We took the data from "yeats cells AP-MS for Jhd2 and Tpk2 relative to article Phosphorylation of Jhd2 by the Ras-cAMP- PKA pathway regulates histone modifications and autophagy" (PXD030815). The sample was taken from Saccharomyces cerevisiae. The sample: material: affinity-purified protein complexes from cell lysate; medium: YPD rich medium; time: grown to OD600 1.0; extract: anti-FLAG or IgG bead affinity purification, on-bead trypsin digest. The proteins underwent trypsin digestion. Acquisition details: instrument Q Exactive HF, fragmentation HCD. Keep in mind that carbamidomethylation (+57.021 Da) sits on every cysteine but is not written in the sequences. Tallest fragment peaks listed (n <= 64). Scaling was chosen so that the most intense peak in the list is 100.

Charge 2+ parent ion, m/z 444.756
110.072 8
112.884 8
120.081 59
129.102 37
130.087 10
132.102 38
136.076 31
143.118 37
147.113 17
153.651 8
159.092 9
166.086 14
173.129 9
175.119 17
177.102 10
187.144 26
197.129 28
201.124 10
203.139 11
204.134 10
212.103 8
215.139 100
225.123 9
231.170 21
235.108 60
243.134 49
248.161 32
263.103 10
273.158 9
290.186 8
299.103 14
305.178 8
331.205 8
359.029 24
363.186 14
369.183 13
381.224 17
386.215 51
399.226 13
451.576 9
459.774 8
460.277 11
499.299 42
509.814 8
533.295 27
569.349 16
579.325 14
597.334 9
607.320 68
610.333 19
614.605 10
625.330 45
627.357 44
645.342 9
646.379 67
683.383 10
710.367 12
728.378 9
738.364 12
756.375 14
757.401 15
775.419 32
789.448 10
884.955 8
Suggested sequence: IELGLDTK
Chance of being right: 0.99
Modified residues: none; Chemical formula: C39H69N9O14; Organism: Saccharomyces cerevisiae; Cleavage: one end was not made by the enzyme
Fragment annotation:
110.072 8 unknown
112.884 8 unknown
120.081 59 unknown
129.102 37 y1-H2O
130.087 10 y1-NH3
132.102 38 unknown
136.076 31 unknown
143.118 37 unknown
147.113 17 y1
153.651 8 unknown
159.092 9 unknown
166.086 14 unknown
173.129 9 unknown
175.119 17 unknown
177.102 10 unknown
187.144 26 unknown
197.129 28 unknown
201.124 10 unknown
203.139 11 unknown
204.134 10 unknown
212.103 8 unknown
215.139 100 a2
225.123 9 b2-H2O
231.170 21 unknown
235.108 60 unknown
243.134 49 b2
248.161 32 y2
263.103 10 unknown
273.158 9 unknown
290.186 8 unknown
299.103 14 unknown
305.178 8 unknown
331.205 8 unknown
359.029 24 unknown
363.186 14 y3
369.183 13 unknown
381.224 17 unknown
386.215 51 unknown
399.226 13 int LGLD
451.576 9 unknown
459.774 8 unknown
460.277 11 unknown
499.299 42 unknown
509.814 8 unknown
533.295 27 y5
569.349 16 unknown
579.325 14 unknown
597.334 9 unknown
607.320 68 unknown
610.333 19 unknown
614.605 10 unknown
625.330 45 unknown
627.357 44 unknown
645.342 9 unknown
646.379 67 y6
683.383 10 unknown
710.367 12 unknown
728.378 9 unknown
738.364 12 unknown
756.375 14 unknown
757.401 15 y7-H2O
775.419 32 y7
789.448 10 unknown
884.955 8 unknown